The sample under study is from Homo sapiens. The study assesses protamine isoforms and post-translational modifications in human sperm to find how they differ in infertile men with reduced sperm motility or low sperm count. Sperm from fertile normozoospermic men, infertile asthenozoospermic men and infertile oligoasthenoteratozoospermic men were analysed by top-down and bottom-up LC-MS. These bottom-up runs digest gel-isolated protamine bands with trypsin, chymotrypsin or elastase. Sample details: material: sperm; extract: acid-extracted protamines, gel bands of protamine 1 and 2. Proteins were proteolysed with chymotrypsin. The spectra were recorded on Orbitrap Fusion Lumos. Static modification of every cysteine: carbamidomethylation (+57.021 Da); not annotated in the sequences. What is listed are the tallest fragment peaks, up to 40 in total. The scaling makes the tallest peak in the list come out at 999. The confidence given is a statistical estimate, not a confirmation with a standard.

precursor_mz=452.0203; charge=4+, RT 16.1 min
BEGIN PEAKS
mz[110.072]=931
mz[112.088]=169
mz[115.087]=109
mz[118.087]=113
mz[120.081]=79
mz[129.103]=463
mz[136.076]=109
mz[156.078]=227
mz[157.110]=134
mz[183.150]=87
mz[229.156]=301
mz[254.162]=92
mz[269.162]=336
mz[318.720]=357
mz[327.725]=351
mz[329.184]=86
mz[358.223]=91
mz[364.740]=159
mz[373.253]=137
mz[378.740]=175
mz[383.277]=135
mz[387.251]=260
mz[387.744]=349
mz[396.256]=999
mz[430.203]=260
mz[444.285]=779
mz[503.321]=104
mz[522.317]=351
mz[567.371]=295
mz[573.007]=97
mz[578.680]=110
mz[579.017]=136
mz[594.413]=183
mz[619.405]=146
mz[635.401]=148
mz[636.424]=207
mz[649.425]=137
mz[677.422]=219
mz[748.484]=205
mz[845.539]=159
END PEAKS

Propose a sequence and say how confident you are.
ASRDNKKTRIIPRHL, near certain, 99%

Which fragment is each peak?
269.162 y2, 522.317 y4, 635.401 y5, 748.484 y6, 503.321 y8++, 567.371 y9++, 578.680 y14+++, 430.203 b4, 444.285 y7-NH3++, 383.277 int(RII), 110.072 imm H, 112.088 imm R-NH3, 579.017 y14+++ M+1

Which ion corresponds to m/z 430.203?
What appears at m/z 430.203 is b4, namely the first 4 residues (ASRD), charge 1+.